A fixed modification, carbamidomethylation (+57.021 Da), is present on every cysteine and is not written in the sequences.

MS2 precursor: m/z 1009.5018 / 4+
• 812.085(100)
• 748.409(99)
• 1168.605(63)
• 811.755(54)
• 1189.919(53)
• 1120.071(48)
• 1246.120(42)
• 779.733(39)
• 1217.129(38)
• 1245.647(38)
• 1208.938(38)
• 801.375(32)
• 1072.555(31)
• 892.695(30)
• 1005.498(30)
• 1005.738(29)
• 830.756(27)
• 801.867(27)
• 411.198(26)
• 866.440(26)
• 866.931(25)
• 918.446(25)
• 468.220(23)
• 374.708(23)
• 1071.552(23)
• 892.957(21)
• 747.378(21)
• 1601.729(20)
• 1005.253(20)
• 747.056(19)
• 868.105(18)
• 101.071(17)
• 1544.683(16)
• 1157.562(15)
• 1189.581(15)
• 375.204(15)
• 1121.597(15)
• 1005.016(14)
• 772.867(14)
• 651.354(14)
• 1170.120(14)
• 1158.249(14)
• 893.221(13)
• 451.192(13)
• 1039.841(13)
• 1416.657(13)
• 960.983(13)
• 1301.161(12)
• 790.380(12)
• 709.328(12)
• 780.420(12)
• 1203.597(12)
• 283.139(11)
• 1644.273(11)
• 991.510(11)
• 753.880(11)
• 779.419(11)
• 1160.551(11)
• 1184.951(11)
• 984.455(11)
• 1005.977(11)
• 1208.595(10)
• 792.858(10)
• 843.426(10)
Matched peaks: [(101.071, "imm. Q"), (283.139, "b3+"), (374.708, "y7++"), (411.198, "b4+"), (451.192, "b5-NH3+"), (468.220, "b5+"), (651.354, "y6+"), (747.056, "y22+++"), (748.409, "y7+"), (753.880, "y15++"), (779.419, "y23+++"), (790.380, "b8+"), (811.755, "y24+++"), (812.085, "y24+++ isotope"), (830.756, "y25+++"), (866.440, "y17++"), (918.446, "b9+"), (1005.016, "p-NH3++++"), (1071.552, "y21++"), (1120.071, "y22++"), (1160.551, "b12+"), (1168.605, "y23++"), (1189.581, "y35+++"), (1189.919, "y35+++ isotope"), (1208.595, "y36+++"), (1208.938, "y36+++ isotope"), (1217.129, "y24++"), (1245.647, "y25++"), (1301.161, "y26-NH3++"), (1416.657, "b14+"), (1601.729, "b16+")]
Proposed peptides:
#1 GPQQGPPQQGGQQQQGPPPPQGKPQGPPQQGGHPPPPQGR as its M+1 isotope (probable, 90%)
Elemental formula: C173H265N59O54
Calculated monoisotopic mass: 4032.9804 Da
Species: Homo sapiens

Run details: The specimen is from Homo sapiens. Note that fragmentation was by HCD.